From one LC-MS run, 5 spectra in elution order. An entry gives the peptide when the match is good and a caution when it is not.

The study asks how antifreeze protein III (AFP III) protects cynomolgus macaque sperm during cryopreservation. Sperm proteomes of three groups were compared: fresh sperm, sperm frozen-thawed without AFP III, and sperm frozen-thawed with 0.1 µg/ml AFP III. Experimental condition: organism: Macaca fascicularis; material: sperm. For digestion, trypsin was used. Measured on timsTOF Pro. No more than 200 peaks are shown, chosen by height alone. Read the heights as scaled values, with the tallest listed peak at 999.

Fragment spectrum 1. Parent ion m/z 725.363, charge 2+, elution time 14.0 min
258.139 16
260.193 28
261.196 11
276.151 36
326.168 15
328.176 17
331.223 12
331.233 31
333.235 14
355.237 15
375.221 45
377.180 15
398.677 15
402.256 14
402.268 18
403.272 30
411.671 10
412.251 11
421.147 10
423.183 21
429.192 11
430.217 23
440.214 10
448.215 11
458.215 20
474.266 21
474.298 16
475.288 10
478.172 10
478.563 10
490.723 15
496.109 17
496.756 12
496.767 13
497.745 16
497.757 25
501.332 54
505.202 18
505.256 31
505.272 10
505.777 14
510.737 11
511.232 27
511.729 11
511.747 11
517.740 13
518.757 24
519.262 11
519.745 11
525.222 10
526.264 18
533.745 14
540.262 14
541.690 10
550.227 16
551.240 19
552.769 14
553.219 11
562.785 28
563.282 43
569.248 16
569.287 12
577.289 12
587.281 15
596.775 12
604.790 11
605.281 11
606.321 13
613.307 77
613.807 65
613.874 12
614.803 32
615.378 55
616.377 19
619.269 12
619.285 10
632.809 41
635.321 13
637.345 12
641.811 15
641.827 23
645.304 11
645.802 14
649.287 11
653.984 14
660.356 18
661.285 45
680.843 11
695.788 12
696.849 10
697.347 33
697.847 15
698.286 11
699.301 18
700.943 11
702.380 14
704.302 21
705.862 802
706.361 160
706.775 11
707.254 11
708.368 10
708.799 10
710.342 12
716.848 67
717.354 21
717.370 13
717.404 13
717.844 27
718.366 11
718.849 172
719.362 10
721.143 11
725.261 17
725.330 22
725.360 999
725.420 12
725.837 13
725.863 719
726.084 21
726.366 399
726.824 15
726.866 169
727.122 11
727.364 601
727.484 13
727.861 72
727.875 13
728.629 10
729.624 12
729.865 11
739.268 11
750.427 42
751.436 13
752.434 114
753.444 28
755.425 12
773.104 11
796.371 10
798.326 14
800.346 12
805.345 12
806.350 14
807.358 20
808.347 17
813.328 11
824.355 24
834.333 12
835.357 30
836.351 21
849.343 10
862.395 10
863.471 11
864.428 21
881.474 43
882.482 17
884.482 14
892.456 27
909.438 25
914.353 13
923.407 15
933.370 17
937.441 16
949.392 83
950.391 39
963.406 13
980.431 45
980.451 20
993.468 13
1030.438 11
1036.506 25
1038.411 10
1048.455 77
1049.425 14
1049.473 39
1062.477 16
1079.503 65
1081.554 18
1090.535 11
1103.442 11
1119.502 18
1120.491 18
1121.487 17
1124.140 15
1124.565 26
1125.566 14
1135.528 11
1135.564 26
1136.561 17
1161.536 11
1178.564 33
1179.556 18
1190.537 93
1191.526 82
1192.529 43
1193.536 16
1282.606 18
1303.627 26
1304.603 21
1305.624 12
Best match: (pyro)-EITDQEHNVAALK
Posterior probability: 65%
Other contenders: something else, probability 35%
Peak assignments: y2 (260.19) | y3 (331.23) | y4 (402.27) | y5 (501.33) | y6 (615.38) | y7 (752.43) | y8 (881.47) | y9²⁺ (505.27) | y10 (1124.57) | y10²⁺ (562.79) | y11²⁺ (613.31) | b3 (326.17) | b5 (569.25) | b6 (698.29) | b7 (835.36) | b8 (949.39) | b9 (1048.46) | b10 (1119.50) | b11 (1190.54) | b12 (1303.63) | y8-H2O (863.47) | y9-NH3²⁺ (496.77) | y11-NH3²⁺ (604.79) | b4-H2O (423.18) | b5-H2O (551.24) | b9-H2O (1030.44) | a7 (807.36) | prec-NH3²⁺ (716.85) | prec²⁺ (725.36) | y2+i (261.20) | y11²⁺+i (613.81) | y6+i (616.38) | prec-NH3²⁺+i (717.35) | prec²⁺+i (725.86) | prec²⁺+2i (726.37) | prec²⁺+3i (726.87) | y8+i (882.48) | b8+i (950.39) | y10+i (1125.57)

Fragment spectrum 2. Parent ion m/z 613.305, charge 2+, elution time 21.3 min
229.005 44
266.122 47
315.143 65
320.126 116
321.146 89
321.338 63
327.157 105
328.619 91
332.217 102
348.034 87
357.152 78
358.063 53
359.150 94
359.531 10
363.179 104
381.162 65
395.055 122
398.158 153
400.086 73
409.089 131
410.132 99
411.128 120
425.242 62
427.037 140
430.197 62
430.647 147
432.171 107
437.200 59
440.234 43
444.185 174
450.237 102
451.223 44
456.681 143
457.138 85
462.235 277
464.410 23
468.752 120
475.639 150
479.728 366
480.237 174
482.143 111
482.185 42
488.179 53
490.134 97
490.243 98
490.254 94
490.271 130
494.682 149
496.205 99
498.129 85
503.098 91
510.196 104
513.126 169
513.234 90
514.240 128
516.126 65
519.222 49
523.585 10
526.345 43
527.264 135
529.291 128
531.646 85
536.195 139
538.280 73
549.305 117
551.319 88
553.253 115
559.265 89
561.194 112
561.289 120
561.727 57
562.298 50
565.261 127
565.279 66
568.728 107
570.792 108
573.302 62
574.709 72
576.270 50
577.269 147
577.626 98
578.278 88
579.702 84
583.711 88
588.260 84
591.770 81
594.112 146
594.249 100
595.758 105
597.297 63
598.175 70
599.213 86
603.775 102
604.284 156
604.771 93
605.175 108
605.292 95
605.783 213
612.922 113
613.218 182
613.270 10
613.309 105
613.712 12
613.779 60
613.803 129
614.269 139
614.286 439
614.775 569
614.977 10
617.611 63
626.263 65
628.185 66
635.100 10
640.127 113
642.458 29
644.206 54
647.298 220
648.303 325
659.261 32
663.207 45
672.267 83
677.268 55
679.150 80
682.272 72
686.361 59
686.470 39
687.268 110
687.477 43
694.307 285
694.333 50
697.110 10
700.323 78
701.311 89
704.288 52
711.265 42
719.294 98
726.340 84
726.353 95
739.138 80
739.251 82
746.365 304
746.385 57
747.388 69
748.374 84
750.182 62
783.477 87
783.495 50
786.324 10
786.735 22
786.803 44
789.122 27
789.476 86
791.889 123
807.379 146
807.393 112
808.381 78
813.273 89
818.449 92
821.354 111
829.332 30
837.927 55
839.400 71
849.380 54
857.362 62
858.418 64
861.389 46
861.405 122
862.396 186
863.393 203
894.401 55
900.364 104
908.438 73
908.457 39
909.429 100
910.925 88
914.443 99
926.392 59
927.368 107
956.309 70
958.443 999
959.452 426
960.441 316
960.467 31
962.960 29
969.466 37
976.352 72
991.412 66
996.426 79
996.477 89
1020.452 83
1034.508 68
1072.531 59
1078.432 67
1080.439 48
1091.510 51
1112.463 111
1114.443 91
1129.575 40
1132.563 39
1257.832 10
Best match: PGLPDVAESQGR
Posterior probability: 75%
Other contenders: something else, probability 25%
Peak assignments: y5 (576.27) | y6 (647.30) | y7 (746.37) | y8 (861.39) | y9 (958.44) | y9²⁺ (479.73) | b5 (480.24) | y4-NH3 (430.20) | y10-H2O²⁺ (527.26) | b6-H2O (561.29) | y9+i (959.45)

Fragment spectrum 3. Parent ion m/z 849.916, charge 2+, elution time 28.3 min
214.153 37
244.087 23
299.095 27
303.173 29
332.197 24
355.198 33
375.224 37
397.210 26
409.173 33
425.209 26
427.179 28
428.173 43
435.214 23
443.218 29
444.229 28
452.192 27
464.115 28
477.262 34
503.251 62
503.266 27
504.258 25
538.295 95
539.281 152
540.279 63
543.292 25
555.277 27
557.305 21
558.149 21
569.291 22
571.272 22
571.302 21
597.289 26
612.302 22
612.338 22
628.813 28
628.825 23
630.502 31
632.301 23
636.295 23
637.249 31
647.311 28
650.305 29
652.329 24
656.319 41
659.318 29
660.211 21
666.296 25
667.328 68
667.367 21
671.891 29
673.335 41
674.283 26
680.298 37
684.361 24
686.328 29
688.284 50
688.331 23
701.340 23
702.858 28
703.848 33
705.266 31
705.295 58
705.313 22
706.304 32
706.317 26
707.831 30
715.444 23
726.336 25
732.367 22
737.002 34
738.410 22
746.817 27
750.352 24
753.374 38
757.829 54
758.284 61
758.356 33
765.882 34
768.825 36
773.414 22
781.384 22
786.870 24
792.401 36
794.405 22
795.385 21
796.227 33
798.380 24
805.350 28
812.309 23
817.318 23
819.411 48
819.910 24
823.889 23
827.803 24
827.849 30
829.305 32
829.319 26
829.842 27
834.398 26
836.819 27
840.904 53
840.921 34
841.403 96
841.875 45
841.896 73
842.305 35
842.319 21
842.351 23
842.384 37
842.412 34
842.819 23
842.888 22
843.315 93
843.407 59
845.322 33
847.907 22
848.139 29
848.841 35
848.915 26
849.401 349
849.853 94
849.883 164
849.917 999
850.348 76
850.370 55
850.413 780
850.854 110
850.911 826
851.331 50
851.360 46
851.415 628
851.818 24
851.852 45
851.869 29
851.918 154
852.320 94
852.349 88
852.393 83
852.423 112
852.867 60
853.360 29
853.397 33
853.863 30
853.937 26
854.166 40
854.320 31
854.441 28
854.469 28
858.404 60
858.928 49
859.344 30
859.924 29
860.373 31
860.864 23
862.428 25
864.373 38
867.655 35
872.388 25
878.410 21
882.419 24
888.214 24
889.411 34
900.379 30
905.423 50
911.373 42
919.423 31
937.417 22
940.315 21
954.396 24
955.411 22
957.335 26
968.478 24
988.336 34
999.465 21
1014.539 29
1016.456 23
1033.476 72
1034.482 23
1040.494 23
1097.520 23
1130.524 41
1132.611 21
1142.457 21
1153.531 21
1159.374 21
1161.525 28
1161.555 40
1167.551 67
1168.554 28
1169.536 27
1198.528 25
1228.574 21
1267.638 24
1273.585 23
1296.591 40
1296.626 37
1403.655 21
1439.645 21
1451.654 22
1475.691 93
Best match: no peptide assigned

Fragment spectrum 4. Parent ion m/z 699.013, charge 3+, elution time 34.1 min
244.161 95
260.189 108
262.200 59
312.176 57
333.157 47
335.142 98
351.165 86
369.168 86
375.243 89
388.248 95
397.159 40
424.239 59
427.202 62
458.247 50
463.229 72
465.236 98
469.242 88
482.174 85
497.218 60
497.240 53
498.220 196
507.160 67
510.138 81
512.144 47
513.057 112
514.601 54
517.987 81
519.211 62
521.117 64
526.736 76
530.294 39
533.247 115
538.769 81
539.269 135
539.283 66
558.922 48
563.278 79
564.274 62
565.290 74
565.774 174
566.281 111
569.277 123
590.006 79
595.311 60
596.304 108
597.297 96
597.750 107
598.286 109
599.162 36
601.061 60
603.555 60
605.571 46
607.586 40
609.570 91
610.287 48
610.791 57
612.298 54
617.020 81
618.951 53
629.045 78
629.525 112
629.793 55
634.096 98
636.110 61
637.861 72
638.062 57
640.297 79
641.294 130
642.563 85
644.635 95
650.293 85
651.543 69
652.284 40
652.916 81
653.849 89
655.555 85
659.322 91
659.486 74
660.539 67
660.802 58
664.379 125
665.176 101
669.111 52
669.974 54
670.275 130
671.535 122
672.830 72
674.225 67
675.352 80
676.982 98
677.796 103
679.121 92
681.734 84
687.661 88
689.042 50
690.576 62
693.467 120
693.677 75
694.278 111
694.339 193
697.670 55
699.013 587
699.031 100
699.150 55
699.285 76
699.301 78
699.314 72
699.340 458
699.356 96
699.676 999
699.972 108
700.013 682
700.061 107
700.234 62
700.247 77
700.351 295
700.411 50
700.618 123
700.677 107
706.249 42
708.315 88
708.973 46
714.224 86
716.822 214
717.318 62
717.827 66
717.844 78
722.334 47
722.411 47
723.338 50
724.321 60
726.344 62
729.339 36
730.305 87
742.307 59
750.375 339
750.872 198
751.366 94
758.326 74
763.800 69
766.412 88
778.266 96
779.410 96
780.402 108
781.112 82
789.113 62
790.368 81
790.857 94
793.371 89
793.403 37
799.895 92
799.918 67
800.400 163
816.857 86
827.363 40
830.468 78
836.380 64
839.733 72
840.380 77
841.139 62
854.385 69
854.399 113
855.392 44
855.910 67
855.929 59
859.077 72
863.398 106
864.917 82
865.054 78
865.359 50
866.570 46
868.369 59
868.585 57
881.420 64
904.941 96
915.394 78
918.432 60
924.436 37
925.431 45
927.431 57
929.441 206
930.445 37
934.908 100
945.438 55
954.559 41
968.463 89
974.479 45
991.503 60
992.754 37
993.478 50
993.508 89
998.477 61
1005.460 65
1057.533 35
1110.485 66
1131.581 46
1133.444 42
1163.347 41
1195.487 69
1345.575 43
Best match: unidentified

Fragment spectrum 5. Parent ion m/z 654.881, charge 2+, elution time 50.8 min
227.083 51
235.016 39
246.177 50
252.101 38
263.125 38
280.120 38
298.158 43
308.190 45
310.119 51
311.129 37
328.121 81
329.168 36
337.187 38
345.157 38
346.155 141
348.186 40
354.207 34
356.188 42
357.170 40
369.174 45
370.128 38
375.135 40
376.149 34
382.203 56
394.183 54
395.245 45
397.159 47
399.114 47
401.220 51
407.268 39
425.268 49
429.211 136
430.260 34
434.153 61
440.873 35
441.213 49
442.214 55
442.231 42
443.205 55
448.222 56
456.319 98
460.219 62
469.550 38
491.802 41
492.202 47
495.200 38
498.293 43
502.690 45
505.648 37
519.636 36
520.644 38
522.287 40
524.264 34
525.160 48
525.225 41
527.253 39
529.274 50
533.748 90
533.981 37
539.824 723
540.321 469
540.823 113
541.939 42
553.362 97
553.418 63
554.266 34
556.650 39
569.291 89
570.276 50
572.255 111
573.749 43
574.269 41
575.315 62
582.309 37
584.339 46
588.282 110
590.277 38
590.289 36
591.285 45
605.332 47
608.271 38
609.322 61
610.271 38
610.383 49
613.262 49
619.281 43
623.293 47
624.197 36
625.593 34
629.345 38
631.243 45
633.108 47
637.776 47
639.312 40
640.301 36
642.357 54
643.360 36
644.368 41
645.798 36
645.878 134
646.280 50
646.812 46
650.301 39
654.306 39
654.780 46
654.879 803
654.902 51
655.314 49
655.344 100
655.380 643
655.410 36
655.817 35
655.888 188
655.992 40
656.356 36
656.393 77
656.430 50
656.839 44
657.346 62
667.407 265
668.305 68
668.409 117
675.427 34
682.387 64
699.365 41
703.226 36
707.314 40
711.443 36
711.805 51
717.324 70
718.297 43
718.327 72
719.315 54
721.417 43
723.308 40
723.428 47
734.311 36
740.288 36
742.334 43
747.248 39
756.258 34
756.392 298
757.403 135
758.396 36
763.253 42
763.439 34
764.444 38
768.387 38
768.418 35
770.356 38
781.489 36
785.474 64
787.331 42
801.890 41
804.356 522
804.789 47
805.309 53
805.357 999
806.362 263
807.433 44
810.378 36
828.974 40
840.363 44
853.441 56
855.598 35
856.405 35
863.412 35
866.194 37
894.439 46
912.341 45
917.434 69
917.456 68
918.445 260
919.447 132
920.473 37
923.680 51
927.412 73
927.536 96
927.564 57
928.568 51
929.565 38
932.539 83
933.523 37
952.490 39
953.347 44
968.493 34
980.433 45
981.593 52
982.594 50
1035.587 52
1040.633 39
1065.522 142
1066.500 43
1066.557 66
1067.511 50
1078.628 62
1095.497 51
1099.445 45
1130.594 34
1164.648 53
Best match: QGT(-h2o)IFLGGPPLVK
Posterior probability: 35%
Other contenders: something else, probability 65%
Peak assignments: y2 (246.18) | y4 (456.32) | y5 (553.36) | y6 (610.38) | y7 (667.41) | y9 (927.56) | y10 (1040.63) | b4 (382.20) | b5 (529.27) | b6 (642.36) | b7 (699.37) | b8 (756.39) | b9 (853.44) | a4 (354.21) | prec-H2O²⁺ (645.88) | prec²⁺ (654.88) | b6+i (643.36) | y7+i (668.41) | y9+i (928.57) | y9+2i (929.57)